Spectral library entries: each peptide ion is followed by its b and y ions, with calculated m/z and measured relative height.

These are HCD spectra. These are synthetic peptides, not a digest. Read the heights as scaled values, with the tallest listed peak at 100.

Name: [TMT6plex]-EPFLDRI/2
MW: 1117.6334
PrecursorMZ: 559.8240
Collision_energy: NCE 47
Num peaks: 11
132.102 9 y1
288.203 60 y2
359.213 100 b1
403.230 10 y3
456.266 36 b2
516.314 7 y4
603.334 57 b3
663.382 4 y5
716.418 8 b4
760.435 30 y6
831.445 19 b5

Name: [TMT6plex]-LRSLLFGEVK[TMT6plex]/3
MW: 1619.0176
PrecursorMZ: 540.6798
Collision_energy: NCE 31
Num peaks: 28
238.176 7 y2^2
250.181 16 b2^2
293.697 23 b3^2
302.697 2 y3^2
331.208 1 y4^2
343.254 3 b1
350.239 19 b4^2
376.276 100 y1
404.742 12 y5^2
406.781 43 b5^2
475.344 80 y2
480.316 62 b6^2
499.355 2 b2
508.826 29 b7^2
517.826 3 y7^2
573.348 85 b8^2
586.387 4 b3
604.387 23 y3
622.882 25 b9^2
661.408 83 y4
808.477 38 y5
812.556 17 b5
921.561 6 y6
959.624 7 b6
1016.645 3 b7
1034.645 5 y7
1145.688 10 b8
1244.756 3 b9

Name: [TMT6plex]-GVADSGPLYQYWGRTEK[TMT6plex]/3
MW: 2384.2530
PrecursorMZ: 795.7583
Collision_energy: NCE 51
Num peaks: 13
287.192 93 b1
376.276 31 y1
386.260 60 b2
457.297 36 b3
505.318 10 y2
572.324 100 b4
606.366 12 y3
659.356 33 b5
716.378 94 b6
813.430 9 b7
819.489 2 y5
926.514 10 b8
1089.578 2 b9

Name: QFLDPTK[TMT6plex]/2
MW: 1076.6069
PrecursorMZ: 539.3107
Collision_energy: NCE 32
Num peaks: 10
276.134 15 b2
345.205 4 y4^2
376.276 23 y1
389.218 7 b3
477.323 10 y2
504.245 2 b4
574.376 100 y3
689.403 20 y4
802.487 15 y5
949.556 2 y6

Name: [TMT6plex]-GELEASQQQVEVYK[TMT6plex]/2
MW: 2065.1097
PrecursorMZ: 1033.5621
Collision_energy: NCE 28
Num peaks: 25
287.192 6 b1
376.276 79 y1
416.234 40 b2
529.318 32 b3
539.339 100 y2
638.407 67 y3
658.361 72 b4
729.398 54 b5
767.450 54 y4
816.430 27 b6
866.518 28 y5
944.489 40 b7
994.577 33 y6
1072.547 31 b8
1122.636 28 y7
1200.606 33 b9
1250.694 19 y8
1299.674 41 b10
1337.726 35 y9
1408.763 35 y10
1428.717 37 b11
1527.785 36 b12
1537.806 8 y11
1650.890 7 y12
1690.849 16 b13

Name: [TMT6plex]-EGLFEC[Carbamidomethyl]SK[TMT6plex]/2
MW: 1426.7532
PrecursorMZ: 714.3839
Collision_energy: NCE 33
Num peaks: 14
359.213 100 b1
376.276 42 y1
416.234 52 b2
463.308 39 y2
529.318 94 b3
623.338 87 y3
676.387 53 b4
752.381 65 y4
805.429 59 b5
899.449 73 y5
965.460 18 b6
1012.534 12 y6
1052.492 12 b7
1069.555 61 y7